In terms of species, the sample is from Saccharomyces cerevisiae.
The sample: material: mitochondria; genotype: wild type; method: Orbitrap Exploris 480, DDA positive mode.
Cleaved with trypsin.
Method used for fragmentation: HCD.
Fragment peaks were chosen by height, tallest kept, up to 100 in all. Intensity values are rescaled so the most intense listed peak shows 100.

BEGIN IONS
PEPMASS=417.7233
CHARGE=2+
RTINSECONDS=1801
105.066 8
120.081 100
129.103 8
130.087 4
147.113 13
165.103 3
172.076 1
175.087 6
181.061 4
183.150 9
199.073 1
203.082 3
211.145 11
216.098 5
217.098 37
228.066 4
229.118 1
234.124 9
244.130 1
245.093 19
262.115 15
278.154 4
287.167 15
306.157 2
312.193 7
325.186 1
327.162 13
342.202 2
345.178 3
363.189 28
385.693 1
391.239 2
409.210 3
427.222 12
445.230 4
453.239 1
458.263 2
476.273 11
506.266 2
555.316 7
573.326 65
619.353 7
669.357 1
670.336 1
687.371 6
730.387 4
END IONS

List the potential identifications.
1. FNPLTDK (almost certain, 98%)

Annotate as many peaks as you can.
120.08 = immonium F, 129.10 = y1-H2O, 130.09 = y1-NH3, 147.11 = y1, 183.15 = int(PL-CO), 211.15 = int(PL), 234.12 = a2, 244.13 = y2-H2O, 245.09 = b2-NH3, 287.17 = y5++, 312.19 = int(PLT), 325.19 = int(NPL), 345.18 = y3-H2O, 363.19 = y3, 409.21 = precursor-NH3++, 427.22 = int(PLTD), 458.26 = y4-H2O, 476.27 = y4, 555.32 = y5-H2O, 573.33 = y5, 669.36 = y6-H2O, 687.37 = y6

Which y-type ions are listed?
y1, y3, y4, y5 and y6.

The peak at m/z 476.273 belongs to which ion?
The peak at m/z 476.273 is assigned to y4, which represents the last 4 residues (LTDK), charge 1+.

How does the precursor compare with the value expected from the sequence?
Using the theoretical m/z of 417.7214, one obtains an error of +4.5 ppm.

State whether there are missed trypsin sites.
Missed sites: 0.